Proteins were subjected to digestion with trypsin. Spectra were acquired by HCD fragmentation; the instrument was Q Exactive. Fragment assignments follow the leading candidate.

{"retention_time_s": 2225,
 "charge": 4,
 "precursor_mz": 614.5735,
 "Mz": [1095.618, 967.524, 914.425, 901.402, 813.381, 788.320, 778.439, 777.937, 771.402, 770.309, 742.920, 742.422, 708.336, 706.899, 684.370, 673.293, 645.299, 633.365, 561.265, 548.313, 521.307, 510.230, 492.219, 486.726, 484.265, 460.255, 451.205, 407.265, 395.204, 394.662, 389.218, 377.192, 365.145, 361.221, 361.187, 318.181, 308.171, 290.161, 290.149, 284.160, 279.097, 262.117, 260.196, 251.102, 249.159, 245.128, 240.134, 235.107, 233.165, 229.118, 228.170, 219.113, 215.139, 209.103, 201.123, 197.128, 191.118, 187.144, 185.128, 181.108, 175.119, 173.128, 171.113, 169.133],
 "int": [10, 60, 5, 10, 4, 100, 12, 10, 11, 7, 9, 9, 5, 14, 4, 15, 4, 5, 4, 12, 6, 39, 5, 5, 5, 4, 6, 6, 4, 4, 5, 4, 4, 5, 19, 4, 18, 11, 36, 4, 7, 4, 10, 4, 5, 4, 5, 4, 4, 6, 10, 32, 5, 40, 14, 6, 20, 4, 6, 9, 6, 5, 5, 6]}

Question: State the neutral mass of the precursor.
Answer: Neutral mass: 2454.265 Da; formula: (m/z − 1.00728) × 4.

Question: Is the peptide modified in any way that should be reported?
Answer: No, there is none to report.

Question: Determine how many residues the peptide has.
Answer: It has 22 residues.

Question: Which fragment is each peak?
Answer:
260.196,y2 +LK
407.265,y3 +F
521.307,y4 +N
684.370,y5 +Y
771.402,y6 +S
967.524,y8 +PV
484.265,y8(2+)
1095.618,y9 +K
548.313,y9(2+)
633.365,y11(2+) +AV
706.899,y12(2+) +F
742.422,y13(2+) +A
777.937,y14(2+) +A
209.103,b2 +HA
308.171,b3 +V
395.204,b4 +S
510.230,b5 +D
673.293,b6 +Y
788.320,b7 +D
394.662,b7(2+)
901.402,b8 +I
451.205,b8(2+)
486.726,b9(2+) +A
290.161,b3-H2O
377.192,b4-H2O
492.219,b5-H2O
770.309,b7-H2O
181.108,a2
645.299,a6
169.133,int(PV-CO)
171.113,int(AV)
185.128,int(IA)
191.118,int(AF-CO)
197.128,int(PV)
201.123,int(DI-CO)
219.113,int(AF)
228.170,int(VK)
229.118,int(DI)
251.102,int(SY)
262.117,int(NF)
279.097,int(DY)
284.160,int(PVS)
290.149,int(AAF)
318.181,int(FAV)
361.187,int(AAFA)
365.145,int(SYN)
389.218,int(AFAV)
561.265,int(PVSYN)
708.336,int(PVSYNF)
742.920,y13(2+) M+1
778.439,y14(2+) M+1

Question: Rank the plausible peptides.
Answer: HAVSDYDIAAFAVKPVSYNFLK
Estimated confidence: 99%
Other contenders: none in contention

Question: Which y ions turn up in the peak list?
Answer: y2, y3, y4, y5, y6, y8, y9, y11, y12, y13 and y14.

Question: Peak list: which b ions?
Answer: b2, b3, b4, b5, b6, b7, b8 and b9.

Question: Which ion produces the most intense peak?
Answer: m/z 788.320 is assigned as b7, that is, the first 7 residues (HAVSDYD), charge 1+.

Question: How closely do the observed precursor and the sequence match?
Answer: Expected m/z 614.5719; deviation +2.7 ppm.